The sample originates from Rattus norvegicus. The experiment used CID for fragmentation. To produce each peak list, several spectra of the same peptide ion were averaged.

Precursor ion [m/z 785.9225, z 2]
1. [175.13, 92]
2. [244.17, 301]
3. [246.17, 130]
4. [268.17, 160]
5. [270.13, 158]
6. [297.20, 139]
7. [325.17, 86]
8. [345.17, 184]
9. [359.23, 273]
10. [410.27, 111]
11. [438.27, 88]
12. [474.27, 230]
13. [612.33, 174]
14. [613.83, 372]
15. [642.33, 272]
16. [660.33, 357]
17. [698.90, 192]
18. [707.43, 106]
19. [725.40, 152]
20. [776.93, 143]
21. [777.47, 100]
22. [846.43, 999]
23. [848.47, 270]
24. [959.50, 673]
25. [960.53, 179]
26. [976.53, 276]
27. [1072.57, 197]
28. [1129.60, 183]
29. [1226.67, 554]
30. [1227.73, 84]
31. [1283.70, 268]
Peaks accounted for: 359.23 [y3], 474.27 [y4], 660.33 [y5], 846.43 [y6], 959.50 [y7], 1072.57 [y8], 1129.60 [y9], 1226.67 [y10], 613.83 [y10²⁺], 1283.70 [y11], 642.33 [y11²⁺], 698.90 [y12²⁺], 345.17 [b4], 612.33 [b7], 725.40 [b8], 270.13 [b3-H2O], 707.43 [b8-H2O], 776.93 [p-H2O²⁺], 268.17 [int LGP]
Ranking:
#1 SSLGPGLLWWDLAR (secure, 99%)
PTMs: none
Monoisotopic mass: 1569.8304 Da
Cleavages seen: 10 of 13
Protein match: Sodium/iodide cotransporter (Slc5a5, Q63008)
Order not fixed by the main ion series: L12-R14